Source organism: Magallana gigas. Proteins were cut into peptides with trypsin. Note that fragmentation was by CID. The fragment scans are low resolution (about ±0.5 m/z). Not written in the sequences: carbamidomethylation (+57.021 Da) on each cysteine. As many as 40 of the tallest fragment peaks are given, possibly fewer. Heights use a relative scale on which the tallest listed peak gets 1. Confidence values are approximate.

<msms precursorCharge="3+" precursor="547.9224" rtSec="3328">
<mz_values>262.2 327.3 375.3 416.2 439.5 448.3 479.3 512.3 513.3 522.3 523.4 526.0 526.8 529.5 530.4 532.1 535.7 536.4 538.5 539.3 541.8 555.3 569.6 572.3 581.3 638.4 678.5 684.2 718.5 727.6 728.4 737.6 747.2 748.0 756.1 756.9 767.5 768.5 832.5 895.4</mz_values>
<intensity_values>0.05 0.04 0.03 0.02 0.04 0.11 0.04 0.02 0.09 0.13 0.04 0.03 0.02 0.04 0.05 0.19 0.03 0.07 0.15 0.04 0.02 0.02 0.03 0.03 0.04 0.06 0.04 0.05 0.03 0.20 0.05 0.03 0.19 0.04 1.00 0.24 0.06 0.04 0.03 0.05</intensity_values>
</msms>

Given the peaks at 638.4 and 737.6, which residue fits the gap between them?
Gap: 99.2 | Match: valine (V) | Residue mass: 99.1

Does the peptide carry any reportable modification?
No, there is none to report.

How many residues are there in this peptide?
The peptide has 14 residues.

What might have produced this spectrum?
MGSNDREDVTNLYK - confident, 99%

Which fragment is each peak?
569.6 -> y_9 2+; 638.4 -> y_5; 727.6 -> y_12 2+; 737.6 -> y_6; 747.2 -> y_13-H2O 2+ or y_13-NH3 2+; 756.1 -> y_13 2+

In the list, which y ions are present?
y5, y6, y9, y12 and y13.

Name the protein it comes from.
Transglutaminase-like domain-containing protein (A0A8W8K4D7), residues 500 to 513; the same sequence is also encoded elsewhere (other genes: 3).

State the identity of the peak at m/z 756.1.
Assignment for m/z 756.1: y_13 2+, i.e. the last 13 residues (GSNDREDVTNLYK), charge 2+.